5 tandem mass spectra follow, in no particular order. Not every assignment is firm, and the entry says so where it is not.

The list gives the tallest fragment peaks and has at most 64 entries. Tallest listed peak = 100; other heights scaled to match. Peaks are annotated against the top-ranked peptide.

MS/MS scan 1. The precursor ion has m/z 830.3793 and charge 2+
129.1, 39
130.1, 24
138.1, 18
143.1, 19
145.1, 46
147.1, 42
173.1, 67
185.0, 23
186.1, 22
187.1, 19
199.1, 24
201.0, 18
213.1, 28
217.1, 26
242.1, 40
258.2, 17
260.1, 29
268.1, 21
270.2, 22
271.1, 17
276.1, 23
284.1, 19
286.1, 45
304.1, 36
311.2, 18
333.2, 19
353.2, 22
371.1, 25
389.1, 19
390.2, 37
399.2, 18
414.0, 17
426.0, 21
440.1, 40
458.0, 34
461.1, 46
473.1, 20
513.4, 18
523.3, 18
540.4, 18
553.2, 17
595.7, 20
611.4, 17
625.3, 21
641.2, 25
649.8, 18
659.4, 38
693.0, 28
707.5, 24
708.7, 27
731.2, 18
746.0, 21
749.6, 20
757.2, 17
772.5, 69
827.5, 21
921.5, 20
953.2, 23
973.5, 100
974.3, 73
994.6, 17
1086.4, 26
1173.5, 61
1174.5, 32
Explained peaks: y1 147.1; y3 333.2; y4 390.2; y5 461.1; y7 757.2; b2 173.1; b3 260.1; b4 389.1; y1-H2O 129.1; y8-H3PO4 772.5; y10-H3PO4 973.5; y12-H3PO4 1173.5; b3-H2O 242.1; b4-H2O 371.1; a2 145.1; y10-H3PO4 isotope 974.3; y12-H3PO4 isotope 1174.5
Top hit: TASESISNLS[Phospho]EAGSVK 0.98
Share of listed intensity explained: 42%

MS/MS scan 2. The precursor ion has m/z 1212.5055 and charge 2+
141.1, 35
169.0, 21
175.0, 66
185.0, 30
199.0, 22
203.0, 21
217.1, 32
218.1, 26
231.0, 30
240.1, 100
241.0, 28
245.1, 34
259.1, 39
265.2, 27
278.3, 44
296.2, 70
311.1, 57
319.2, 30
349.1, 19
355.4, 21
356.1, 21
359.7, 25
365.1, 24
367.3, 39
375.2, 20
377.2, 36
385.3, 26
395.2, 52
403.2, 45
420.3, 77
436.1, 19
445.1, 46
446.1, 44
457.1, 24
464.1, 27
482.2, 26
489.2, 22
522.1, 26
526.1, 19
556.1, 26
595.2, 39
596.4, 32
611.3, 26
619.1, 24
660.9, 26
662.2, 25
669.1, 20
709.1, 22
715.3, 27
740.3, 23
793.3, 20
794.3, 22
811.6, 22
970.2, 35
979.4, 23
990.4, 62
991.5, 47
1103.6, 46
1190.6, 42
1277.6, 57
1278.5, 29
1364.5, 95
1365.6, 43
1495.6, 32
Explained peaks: y1 175.0; y3 403.2; y5 619.1; y9 990.4; y10 1103.6; y11 1190.6; y12 1277.6; y13 1364.5; y14 1495.6; y3-H2O 385.3; y6-NH3 715.3; b2-H3PO4 141.1; b4-H3PO4 367.3; y9 isotope 991.5; y12 isotope 1278.5; y13 isotope 1365.6
Top hit: S[Phospho]AEPS[Phospho]PTVMSSSLGSNLSELDR 0.65; alternatively SAEPS[Phospho]PT[Phospho]VMSSSLGSNLSELDR 0.25; alternatively S[Phospho]AEPSPT[Phospho]VMSSSLGSNLSELDR 0.05

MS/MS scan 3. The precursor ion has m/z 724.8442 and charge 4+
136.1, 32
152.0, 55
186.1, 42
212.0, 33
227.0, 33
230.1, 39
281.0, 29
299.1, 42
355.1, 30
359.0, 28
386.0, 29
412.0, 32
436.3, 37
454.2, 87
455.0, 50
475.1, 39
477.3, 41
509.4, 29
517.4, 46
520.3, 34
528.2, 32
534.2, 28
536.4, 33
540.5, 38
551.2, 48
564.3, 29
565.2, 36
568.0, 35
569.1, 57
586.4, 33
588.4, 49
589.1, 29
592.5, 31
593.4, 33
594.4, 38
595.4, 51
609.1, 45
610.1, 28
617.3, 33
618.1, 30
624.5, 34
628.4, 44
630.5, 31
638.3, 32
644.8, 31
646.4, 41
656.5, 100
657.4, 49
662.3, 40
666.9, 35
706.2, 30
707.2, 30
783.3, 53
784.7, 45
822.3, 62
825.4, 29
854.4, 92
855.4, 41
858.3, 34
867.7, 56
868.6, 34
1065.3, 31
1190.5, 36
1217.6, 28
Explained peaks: nothing assigned
Top hit: not identified

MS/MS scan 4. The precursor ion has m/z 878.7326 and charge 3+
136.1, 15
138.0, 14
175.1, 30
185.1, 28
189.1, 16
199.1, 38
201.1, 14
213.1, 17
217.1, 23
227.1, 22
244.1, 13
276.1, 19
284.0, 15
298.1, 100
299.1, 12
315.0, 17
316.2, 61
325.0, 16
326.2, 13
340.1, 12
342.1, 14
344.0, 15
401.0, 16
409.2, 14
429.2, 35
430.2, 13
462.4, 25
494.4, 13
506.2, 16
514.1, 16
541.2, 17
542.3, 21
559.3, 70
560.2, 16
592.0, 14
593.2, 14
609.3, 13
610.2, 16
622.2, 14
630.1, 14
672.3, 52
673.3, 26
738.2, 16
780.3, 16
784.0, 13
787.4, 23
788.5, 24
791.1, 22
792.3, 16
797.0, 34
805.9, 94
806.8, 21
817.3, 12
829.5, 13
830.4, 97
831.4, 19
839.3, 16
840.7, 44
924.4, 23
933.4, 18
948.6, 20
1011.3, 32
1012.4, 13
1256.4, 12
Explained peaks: y1 175.1; y2 276.1; y5 559.3; y6 672.3; y7 787.4; y8 924.4; y9 1011.3; y9 2+ 506.2; b2 217.1; b3 316.2; b4 429.2; b5 542.3; b2-H2O 199.1; b3-H2O 298.1; a2 189.1; a8 829.5; y14 2+ or y22 3+ 840.7; b4 isotope 430.2; y5 isotope 560.2; y6 isotope 673.3; y9 isotope 1012.4
Top hit: DTVIIVSEPS[Phospho]EDEESHDLPSVTR 0.50; alternatively DTVIIVS[Phospho]EPSEDEESHDLPSVTR 0.35; alternatively DTVIIVSEPSEDEES[Phospho]HDLPSVTR 0.10

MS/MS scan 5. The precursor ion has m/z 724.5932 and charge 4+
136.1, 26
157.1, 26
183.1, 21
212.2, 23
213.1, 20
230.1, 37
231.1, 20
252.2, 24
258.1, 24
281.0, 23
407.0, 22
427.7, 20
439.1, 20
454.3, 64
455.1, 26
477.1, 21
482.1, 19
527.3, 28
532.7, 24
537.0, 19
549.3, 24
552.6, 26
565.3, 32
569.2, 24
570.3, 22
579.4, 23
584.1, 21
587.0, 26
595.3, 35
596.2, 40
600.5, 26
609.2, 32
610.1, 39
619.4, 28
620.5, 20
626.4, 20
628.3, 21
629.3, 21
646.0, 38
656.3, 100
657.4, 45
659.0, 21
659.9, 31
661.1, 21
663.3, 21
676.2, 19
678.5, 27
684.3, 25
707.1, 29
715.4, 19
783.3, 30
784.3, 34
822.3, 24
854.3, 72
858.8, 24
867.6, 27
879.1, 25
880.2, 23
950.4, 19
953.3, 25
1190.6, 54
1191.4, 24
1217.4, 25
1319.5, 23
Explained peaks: y5 646.0; y6 783.3; y7 854.3; y7 2+ 427.7; y8 953.3; y10 1217.4; y10 2+ 609.2; y15 2+ 867.6; b5 569.2; b6 656.3; b11 2+ 610.1; y1-H2O 157.1; b8-H3PO4 822.3; b10-H3PO4 2+ 532.7; b13-H3PO4 2+ 676.2; a6 or y5-H2O 628.3; Y immonium 136.1; b6 isotope 657.4
Top hit: RPLTTSPS[Phospho]LEGTQETYTVAHEENVR 0.60; alternatively RPLTTS[Phospho]PSLEGTQETYTVAHEENVR 0.15; alternatively RPLTTSPSLEGT[Phospho]QETYTVAHEENVR 0.10; alternatively RPLTTSPSLEGTQET[Phospho]YTVAHEENVR 0.05

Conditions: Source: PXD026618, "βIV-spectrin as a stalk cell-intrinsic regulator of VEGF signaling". Source species: Mus musculus. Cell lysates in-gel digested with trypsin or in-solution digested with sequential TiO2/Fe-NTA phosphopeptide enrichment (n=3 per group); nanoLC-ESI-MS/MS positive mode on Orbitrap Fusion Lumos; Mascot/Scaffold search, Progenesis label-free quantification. Measured on Orbitrap Fusion Lumos. MS2 resolution: low (0.5 m/z tolerance).